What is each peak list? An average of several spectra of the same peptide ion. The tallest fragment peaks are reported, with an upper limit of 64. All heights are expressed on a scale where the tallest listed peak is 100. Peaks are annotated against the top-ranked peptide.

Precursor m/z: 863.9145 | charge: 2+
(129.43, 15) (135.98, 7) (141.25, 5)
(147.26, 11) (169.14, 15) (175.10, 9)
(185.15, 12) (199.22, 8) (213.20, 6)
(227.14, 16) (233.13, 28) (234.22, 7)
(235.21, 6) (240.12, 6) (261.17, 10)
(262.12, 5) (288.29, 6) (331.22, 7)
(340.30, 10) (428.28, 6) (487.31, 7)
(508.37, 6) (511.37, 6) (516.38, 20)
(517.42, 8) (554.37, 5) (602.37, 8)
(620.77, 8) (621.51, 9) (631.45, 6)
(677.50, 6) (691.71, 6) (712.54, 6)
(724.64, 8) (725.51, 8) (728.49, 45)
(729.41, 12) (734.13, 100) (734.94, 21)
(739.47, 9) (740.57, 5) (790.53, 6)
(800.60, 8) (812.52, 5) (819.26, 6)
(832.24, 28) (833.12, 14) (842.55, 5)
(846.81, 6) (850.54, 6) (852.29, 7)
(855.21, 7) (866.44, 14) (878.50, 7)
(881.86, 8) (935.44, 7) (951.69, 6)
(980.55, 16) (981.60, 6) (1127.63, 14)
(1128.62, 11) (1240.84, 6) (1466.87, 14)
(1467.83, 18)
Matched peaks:
175.10  y1
233.13  a2
261.17  b2
340.30  b3-H2O
487.31  b4
516.38  y4
517.42  y4 iso1
620.77  y10^2
631.45  y5
728.49  y6
734.13  y12^2
790.53  y13^2
855.21  precursor-H2O^2
980.55  y8
1127.63  y9
1128.62  y9 iso1
1240.84  y10
1466.87  y12
Suggested sequence: M(ox)LPELFDHPDQNVR (confidence 0.99)
Modifications: oxidation on M1 | Formula: C75H115N21O24S | Calculated mass: 1725.8145 Da | Share of listed intensity explained: 45% | Bonds covered: 9 of 13 | Residues the ladder does not order: P3-E4, D7-H8, Q11-V13

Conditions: The sample under study is from Zea mays. Ions fragmented via HCD. Low-resolution MS/MS; allow 0.5 m/z on fragment masses.